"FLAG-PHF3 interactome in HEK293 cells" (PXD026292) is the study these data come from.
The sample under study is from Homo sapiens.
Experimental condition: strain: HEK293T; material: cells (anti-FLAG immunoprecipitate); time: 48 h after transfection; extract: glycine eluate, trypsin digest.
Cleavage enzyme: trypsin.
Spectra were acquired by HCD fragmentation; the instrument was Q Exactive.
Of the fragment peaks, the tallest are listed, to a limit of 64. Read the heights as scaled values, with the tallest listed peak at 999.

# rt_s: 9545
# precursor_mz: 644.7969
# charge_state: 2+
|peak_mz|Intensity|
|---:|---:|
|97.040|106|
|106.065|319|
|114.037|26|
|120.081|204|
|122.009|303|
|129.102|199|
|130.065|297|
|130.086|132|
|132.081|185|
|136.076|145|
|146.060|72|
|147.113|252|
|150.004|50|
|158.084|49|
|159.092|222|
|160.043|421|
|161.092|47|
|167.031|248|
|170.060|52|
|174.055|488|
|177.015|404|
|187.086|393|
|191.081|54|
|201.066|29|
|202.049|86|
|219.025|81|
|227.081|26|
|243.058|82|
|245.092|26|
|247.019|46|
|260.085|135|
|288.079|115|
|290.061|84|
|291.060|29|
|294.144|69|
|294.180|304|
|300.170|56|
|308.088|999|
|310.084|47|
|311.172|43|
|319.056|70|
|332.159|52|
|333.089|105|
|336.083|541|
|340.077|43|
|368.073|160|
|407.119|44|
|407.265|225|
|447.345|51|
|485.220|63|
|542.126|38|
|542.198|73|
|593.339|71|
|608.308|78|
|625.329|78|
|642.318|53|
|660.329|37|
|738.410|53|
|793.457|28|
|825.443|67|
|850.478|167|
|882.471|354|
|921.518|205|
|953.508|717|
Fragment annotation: 147.11 -> y(1), 294.18 -> y(2), 407.27 -> y(3), 625.33 -> y(4), 738.41 -> y(5), 825.44 -> y(6), 882.47 -> y(7), 953.51 -> y(8), 336.08 -> b(2), 407.12 -> b(3), 129.10 -> y(1)-H2O, 130.09 -> y(1)-NH3, 608.31 -> y(4)-NH3, 122.01 -> a(1), 308.09 -> a(2), 332.16 -> LW(diox) internal, 120.08 -> F immonium, 159.09 -> W immonium
Likeliest peptide: C(mmts)WAGSLW(diox)LFK, probable, 90%
Mods: methylthio (MMTS) blocking on C1 and dioxidation on W7 | Theoretical neutral mass: 1287.5780 Da | Share of listed intensity explained: 47% | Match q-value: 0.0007 | From protein: Methylosome protein WDR77 (WDR77, Q9BQA1) | Protein positions: 53-62 | Order not fixed by the main ion series: C1-W2